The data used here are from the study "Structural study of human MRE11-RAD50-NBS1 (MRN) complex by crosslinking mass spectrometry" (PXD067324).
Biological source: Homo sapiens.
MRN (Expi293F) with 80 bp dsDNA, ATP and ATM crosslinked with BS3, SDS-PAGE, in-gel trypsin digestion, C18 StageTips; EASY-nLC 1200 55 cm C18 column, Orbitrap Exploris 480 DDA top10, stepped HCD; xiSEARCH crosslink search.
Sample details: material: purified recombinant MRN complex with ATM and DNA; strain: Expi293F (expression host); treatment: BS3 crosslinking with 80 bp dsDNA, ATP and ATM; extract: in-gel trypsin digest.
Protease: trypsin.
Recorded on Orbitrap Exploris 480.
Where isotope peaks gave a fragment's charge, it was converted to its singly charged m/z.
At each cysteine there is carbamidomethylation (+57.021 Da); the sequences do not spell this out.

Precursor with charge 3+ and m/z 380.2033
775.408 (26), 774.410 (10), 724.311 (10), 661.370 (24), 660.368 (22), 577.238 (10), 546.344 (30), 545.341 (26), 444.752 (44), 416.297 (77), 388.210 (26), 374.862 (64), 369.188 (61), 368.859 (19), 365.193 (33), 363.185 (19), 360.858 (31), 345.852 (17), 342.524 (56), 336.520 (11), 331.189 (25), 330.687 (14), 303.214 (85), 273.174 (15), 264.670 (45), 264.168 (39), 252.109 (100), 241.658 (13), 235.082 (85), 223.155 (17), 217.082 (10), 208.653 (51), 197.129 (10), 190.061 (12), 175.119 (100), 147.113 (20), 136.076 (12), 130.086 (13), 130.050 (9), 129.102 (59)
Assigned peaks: b2 = 252.109, y1 = 175.119, y2 = 303.214, b2-NH3 = 235.082, y3 = 416.297, y3^2 = 208.653, y4-H2O^2 = 264.168, b3 = 365.193, y4 = 545.341, y5 = 660.368, y4^2 = 273.174, y5^2 = 330.687, y6 = 774.410, b5-NH3 = 577.238
Sequence: NHINN(+0.98)ELKR (0.99)
PTMs: deamidation on N5 | Molecular formula: C47H79N17O16 | Calculated mass: 1137.5891 Da | Error: -0.9 ppm | Intensity explained: 49% | Cleavages seen: 7 of 8 | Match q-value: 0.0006 | Protein: DNA repair protein RAD50 (RAD50, Q92878) | Order not fixed by the main ion series: N1-H2